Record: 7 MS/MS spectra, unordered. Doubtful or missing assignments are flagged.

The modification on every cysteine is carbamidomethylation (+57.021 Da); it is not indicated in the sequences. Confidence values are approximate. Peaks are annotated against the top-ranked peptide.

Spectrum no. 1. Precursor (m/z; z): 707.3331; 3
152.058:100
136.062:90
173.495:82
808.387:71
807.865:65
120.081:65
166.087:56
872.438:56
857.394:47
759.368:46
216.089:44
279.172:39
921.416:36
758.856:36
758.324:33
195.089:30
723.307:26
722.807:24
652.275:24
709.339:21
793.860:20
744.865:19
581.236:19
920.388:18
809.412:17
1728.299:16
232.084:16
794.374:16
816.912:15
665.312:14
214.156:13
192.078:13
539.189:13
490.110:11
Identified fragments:
120.081 → imm(F)
166.087 → y1
195.089 → b2
279.172 → y2
581.236 → b5
652.275 → b6
709.339 → b13-H3PO4 2+
722.807 → b12 2+
723.307 → b7
758.324 → b13 2+
758.856 → b14-H3PO4 2+
759.368 → b14-H3PO4 2+ isotope
807.865 → b14 2+
808.387 → b15-H3PO4 2+
857.394 → b15 2+
872.438 → b16-H3PO4 2+
920.388 → b9-H3PO4
921.416 → b16 2+
Top hit: HGQEEAAQS(+79.97)PYR(+10.01)AVVQIF
Est. probability: 99%
PTMs: phosphorylation on S9 and a heavy SILAC label on R12
Calculated mass: 2118.9763 Da
Precursor mass error: +0.5 ppm
Explained intensity: 59%
Backbone bonds with an ion: 10 of 17
Observed mass: 2118.977 Da

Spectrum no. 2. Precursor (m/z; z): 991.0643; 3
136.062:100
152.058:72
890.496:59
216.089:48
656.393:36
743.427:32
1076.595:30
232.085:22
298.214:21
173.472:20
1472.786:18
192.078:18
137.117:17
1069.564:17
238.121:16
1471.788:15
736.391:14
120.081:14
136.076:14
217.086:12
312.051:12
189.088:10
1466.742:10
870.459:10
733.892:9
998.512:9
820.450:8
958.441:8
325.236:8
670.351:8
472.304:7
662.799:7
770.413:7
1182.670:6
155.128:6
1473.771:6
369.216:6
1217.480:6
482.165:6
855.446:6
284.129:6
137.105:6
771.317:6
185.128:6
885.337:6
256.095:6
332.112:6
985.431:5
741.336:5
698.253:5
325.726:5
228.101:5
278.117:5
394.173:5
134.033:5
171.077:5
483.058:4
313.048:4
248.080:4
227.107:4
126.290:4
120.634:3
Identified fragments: nothing assigned
Top hit: unassigned
Observed mass: 2970.171 Da

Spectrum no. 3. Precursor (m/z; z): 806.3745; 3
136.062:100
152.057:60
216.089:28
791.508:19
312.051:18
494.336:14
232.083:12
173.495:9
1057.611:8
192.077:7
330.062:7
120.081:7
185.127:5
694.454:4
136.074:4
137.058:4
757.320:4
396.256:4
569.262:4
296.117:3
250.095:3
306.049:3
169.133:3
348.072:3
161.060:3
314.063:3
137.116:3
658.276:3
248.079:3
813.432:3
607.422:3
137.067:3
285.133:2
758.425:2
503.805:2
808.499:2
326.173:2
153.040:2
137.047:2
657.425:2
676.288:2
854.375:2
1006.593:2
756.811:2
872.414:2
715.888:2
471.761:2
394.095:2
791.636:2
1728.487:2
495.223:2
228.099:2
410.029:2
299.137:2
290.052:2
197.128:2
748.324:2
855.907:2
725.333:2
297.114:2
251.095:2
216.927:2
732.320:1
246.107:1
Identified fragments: nothing assigned
Top hit: not identified
Observed mass: 2416.102 Da

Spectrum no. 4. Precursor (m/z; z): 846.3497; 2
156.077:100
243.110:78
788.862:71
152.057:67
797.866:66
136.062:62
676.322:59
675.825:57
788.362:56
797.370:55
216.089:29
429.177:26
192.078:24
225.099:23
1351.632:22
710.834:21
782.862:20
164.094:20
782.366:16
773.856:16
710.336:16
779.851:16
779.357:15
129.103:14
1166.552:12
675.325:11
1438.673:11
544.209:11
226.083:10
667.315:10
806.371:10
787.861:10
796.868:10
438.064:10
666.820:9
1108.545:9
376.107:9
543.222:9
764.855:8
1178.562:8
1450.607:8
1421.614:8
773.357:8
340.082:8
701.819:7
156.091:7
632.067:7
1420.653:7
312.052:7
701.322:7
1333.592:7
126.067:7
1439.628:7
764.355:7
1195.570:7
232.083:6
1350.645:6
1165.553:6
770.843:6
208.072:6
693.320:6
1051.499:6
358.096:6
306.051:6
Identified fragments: nothing assigned
Top hit: no confident match
Observed mass: 1690.685 Da

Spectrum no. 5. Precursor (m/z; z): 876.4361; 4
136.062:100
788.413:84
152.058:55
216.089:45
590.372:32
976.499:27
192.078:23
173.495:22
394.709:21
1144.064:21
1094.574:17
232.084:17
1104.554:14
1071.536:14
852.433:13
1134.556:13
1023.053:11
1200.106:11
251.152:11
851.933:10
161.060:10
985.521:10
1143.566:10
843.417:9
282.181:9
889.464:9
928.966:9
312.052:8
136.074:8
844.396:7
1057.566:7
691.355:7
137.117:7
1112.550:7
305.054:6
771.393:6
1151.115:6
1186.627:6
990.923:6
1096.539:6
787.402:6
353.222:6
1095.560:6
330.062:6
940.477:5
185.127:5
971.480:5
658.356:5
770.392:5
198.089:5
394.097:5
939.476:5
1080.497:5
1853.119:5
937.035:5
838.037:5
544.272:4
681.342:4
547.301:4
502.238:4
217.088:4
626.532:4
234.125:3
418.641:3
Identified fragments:
185.127 → y1
282.181 → y2
353.222 → y3
394.709 → y8 2+
544.272 → y11-NH3 2+
547.301 → y5
590.372 → b5-H3PO4
658.356 → b11 2+
681.342 → y14 2+
691.355 → y7
770.392 → y8-H2O
771.393 → y8-NH3
787.402 → b13 2+
788.413 → y8
843.417 → b14-NH3 2+
851.933 → b14 2+
852.433 → y18 2+
889.464 → y9
928.966 → b16 2+
976.499 → y10
985.521 → b17 2+
1071.536 → b19 2+
1094.574 → b21-H3PO4 2+
1104.554 → y11
1134.556 → b21-H2O 2+
1143.566 → b21 2+
1144.064 → b21 2+ isotope
1151.115 → b22-H3PO4 2+
1200.106 → b22 2+
Top hit: LLR(+10.01)QS(+79.97)PPLPGR(+10.01)EEEPGLGDSGIQSTPGSGHAPR(+10.01)
Est. probability: 99%
PTMs: a heavy SILAC label on R3, phosphorylation on S5, a heavy SILAC label on R11 and a heavy SILAC label on R33
Calculated mass: 3501.7144 Da
Precursor mass error: +0.3 ppm
Explained intensity: 47%
Backbone bonds with an ion: 17 of 32
Observed mass: 3501.715 Da

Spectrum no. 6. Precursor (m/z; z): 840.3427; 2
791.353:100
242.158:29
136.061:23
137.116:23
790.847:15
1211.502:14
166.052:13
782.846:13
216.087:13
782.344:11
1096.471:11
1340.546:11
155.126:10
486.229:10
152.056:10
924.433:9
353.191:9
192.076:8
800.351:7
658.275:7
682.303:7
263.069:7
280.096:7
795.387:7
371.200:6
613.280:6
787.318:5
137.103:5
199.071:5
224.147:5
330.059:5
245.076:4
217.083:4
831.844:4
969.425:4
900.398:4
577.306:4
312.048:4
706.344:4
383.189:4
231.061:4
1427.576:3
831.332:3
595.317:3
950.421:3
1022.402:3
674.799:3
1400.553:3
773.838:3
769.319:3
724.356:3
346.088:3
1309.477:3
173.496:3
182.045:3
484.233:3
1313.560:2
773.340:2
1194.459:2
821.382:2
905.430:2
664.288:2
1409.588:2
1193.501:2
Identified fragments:
137.116 → y1-H2O
155.126 → y1
199.071 → b2-H2O
217.083 → b2
224.147 → y2-H2O
231.061 → DD internal
242.158 → y2
245.076 → DE internal
353.191 → y3-H2O
371.200 → y3
383.189 → b3
484.233 → b4
486.229 → y4
613.280 → b5
658.275 → y6
682.303 → b6-H3PO4
787.318 → y7
791.353 → p-H3PO4 2+
795.387 → b7-H3PO4
831.332 → p-H2O 2+
831.844 → p-H2O 2+ isotope
900.398 → y8
924.433 → b8-H3PO4
969.425 → y9-H3PO4
1022.402 → b8
1096.471 → b10-H3PO4
1194.459 → b10
1211.502 → b11-H3PO4
1309.477 → b11
1340.546 → b12-H3PO4
1427.576 → b13-H3PO4
Top hit: SER(+10.01)TES(+79.97)LEGDDESK(+8.01)
Est. probability: 99%
PTMs: a heavy SILAC label on R3, phosphorylation on S6 and a heavy SILAC label on K14
Calculated mass: 1678.6690 Da
Precursor mass error: +1.1 ppm
Explained intensity: 62%
Backbone bonds with an ion: 11 of 13
Observed mass: 1678.671 Da

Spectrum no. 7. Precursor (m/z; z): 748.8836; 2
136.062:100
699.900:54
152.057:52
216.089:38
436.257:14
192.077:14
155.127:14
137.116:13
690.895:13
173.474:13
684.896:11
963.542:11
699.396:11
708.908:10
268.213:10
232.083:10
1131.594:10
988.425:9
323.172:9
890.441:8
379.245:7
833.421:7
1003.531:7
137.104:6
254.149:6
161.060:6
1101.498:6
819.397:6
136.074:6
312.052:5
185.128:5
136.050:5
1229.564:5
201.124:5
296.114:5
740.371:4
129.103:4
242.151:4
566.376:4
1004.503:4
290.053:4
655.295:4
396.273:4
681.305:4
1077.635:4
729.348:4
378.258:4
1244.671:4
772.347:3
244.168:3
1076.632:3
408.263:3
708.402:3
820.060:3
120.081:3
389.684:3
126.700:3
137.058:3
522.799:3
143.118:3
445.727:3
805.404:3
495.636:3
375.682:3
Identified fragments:
137.116 → y1-H2O
155.127 → y1
254.149 → b2
268.213 → y2
323.172 → b3-H3PO4
378.258 → y3-H2O
379.245 → y3-NH3
396.273 → y3
436.257 → b4-H3PO4
445.727 → b9-H3PO4 2+
566.376 → y5
699.900 → p-H3PO4 2+
740.371 → p-NH3 2+
833.421 → b8-H3PO4
890.441 → b9-H3PO4
963.542 → y9
988.425 → b9
1003.531 → b10-H3PO4
1076.632 → y10
1077.635 → y10 isotope
1101.498 → b10
1131.594 → b11-H3PO4
1229.564 → b11
1244.671 → b12-H3PO4
Top hit: R(+10.01)SS(+79.97)LPNGEGLQLK(+8.01)
Est. probability: 95%
PTMs: a heavy SILAC label on R1, phosphorylation on S3 and a heavy SILAC label on K13
Calculated mass: 1495.7515 Da
Precursor mass error: +0.8 ppm
Explained intensity: 36%
Backbone bonds with an ion: 8 of 12
Observed mass: 1495.753 Da

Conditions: In terms of species, the sample is from Homo sapiens. The measurements were made on Orbitrap Fusion.